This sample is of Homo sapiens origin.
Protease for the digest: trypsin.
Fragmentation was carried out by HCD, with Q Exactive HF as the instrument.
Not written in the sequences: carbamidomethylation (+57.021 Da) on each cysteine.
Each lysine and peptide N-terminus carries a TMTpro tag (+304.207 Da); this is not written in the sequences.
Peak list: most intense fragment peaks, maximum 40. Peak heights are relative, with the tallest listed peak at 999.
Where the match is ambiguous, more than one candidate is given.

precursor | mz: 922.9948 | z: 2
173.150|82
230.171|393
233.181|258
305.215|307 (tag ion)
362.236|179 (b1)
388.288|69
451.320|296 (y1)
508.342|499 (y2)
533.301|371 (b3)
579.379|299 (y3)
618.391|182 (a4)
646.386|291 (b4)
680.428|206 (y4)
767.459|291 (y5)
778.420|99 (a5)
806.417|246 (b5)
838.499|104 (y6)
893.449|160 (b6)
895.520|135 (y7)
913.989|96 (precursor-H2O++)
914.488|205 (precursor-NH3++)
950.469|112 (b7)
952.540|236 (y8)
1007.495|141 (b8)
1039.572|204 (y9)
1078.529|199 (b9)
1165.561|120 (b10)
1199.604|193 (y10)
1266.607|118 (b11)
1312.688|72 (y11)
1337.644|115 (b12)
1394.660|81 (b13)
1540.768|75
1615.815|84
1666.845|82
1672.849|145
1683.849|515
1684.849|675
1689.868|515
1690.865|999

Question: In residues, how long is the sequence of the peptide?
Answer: Residues: 14.

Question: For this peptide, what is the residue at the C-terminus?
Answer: Lysine, i.e. K.

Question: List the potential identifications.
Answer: {"GGNLCSGGASTAGK": "very high"}